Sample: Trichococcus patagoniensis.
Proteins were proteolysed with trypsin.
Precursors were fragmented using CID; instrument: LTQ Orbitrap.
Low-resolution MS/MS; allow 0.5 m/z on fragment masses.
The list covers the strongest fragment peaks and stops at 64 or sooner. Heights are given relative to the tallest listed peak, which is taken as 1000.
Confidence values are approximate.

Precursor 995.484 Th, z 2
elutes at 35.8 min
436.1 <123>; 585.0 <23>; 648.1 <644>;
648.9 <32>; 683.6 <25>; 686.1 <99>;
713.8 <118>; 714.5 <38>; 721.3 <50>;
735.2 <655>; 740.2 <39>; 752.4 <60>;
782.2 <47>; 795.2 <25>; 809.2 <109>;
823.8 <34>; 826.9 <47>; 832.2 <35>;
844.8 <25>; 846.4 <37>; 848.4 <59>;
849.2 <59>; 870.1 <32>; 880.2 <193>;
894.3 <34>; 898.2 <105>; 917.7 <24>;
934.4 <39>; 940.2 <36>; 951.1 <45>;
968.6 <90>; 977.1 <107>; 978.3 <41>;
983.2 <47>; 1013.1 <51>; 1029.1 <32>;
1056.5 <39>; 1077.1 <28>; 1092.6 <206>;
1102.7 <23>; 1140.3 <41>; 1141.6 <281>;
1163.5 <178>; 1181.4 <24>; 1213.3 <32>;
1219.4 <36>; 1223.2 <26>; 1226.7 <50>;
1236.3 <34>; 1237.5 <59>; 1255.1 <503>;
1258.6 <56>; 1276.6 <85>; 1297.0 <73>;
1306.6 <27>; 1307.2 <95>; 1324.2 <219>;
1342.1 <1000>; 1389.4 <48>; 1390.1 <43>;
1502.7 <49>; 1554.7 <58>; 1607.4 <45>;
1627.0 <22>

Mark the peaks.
[(436.1, "y3"), (648.1, "y5"), (735.2, "y6"), (848.4, "y7"), (977.1, "y8"), (1092.6, "y9"), (1163.5, "y10"), (1276.6, "y11"), (1502.7, "y13"), (898.2, "b9"), (1554.7, "b15"), (1258.6, "y11-H2O"), (809.2, "b8-H2O"), (880.2, "b9-H2O"), (1237.5, "b12-H2O")]

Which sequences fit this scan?
TAEGEIILADEISPDTC(cam)R (99%)

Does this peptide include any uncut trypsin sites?
Missed sites: 0.